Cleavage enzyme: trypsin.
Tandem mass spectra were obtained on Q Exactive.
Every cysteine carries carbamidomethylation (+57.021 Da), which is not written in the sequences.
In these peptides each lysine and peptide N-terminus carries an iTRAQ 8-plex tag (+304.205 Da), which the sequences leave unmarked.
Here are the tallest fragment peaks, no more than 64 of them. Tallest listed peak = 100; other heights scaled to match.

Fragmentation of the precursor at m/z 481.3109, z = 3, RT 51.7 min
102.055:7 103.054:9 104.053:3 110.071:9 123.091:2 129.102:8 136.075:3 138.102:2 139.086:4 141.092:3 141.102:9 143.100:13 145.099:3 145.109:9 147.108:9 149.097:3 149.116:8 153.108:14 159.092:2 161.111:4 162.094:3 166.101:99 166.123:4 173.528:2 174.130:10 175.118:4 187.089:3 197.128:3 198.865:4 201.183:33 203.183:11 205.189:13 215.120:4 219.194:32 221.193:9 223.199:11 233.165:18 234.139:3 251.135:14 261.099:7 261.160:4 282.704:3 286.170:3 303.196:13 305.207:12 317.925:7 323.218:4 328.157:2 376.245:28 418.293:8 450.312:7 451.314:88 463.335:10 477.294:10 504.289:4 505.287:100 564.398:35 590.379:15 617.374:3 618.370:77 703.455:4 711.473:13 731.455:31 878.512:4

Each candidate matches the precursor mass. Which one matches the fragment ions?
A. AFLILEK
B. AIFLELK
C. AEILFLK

Best fit: C

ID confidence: 0.98
Fragment matches: 451.314 is y1, 564.398 is y2, 282.704 is y2²⁺, 711.473 is y3, 376.245 is b1, 505.287 is b2, 618.370 is b3, 731.455 is b4, 878.512 is b5, 477.294 is a2, 590.379 is a3, 703.455 is a4, 102.055 is E immonium, 305.207 is tag ion